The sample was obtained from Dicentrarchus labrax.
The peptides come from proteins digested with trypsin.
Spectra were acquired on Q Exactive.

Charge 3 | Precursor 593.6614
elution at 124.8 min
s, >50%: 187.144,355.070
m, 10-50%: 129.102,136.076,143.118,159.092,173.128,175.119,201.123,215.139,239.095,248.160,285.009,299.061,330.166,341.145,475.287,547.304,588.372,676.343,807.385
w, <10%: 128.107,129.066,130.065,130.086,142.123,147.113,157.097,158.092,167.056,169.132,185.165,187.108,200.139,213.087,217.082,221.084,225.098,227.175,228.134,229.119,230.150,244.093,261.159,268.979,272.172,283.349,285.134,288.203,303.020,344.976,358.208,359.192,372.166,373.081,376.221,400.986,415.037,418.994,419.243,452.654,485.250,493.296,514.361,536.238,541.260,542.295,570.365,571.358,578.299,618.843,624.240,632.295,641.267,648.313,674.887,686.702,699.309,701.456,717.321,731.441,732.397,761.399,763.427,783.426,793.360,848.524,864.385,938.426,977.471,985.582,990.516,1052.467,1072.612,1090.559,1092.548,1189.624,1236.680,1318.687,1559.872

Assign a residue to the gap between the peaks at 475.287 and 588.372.
A residue mass of 113.084, that of leucine or isoleucine (L/I), matches the observed gap of 113.085.

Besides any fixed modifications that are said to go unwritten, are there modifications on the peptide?
No, there is none to report.

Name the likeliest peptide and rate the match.
TLTDLYSHFLLVQTK
Confidence: 99%
Other contenders: none found

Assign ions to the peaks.
129.102,y1-H2O
130.086,y1-NH3
136.076,imm(Y)
147.113,y1
187.144,a2
215.139,b2
230.150,y2-H2O
248.160,y2
330.166,int(LTD)
358.208,y3-H2O
359.192,y3-NH3
372.166,int(SHF)
376.221,y3
475.287,y4
485.250,int(SHFL)
493.296,y8(2+)
570.365,y5-H2O
588.372,y5
674.887,y11(2+)
701.456,y6
732.397,y12(2+)
848.524,y7
985.582,y8
1072.612,y9

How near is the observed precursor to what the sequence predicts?
Error +0.5 ppm vs. calculated m/z 593.6611.